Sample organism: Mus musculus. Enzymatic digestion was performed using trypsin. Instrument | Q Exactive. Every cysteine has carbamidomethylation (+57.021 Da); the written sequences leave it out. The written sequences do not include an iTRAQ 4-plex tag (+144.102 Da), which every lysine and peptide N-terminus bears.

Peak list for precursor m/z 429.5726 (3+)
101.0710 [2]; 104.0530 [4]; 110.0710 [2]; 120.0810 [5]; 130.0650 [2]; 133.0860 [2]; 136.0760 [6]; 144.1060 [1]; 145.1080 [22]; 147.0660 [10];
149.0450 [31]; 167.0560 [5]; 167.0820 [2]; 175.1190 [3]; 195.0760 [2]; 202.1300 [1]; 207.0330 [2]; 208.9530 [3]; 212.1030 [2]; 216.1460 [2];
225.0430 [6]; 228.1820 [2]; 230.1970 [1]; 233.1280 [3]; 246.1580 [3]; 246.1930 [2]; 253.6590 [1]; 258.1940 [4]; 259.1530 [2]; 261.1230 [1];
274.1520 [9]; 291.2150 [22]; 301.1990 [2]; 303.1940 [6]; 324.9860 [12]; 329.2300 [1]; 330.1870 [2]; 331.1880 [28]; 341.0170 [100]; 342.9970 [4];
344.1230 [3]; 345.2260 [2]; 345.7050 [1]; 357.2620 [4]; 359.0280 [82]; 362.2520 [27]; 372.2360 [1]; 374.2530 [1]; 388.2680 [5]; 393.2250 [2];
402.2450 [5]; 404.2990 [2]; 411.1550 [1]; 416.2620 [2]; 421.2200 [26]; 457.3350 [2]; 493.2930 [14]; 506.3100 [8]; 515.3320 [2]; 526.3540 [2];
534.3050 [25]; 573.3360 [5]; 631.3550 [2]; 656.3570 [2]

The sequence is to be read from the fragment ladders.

Since the precursor at m/z 429.5726 has charge 3+, its neutral mass is 1285.696 Da.

y ladder (C-terminus first), start = water + proton (19.018):
y1 291.2150: +272.1972 = K(+144.10)
y2 362.2520: +71.0370 = A
y3 493.2930: +131.0410 = M
y4 656.3570: +163.0640 = Y
Final y -> MH+: 630.35 = a gap that this step does not resolve

With a proton (1.007) as the starting point, the b ladder from the N-terminus reads:
b1 274.1520: +273.1447 = E with the terminal +144.10
b2 421.2200: +147.0680 = F
b3 534.3050: +113.0850 = L/I
b4 631.3550: +97.0500 = P

The matching peptide is EFIPYMAK; 1285.698 Da is its calculated mass. Telling L from I takes more than these masses.

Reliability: 99%
Fragment annotation: 362.2520 [y2], 421.2200 [b2], 534.3050 [b3], 145.1080 [whole tag], 291.2150 [y1], 493.2930 [y3], 274.1520 [b1], 506.3100 [a3], 136.0760 [imm(Y)], 120.0810 [imm(F)], 104.0530 [imm(M)], 246.1580 [a1], 656.3570 [y4], 631.3550 [b4], 393.2250 [a2], 345.2260 [y2-17]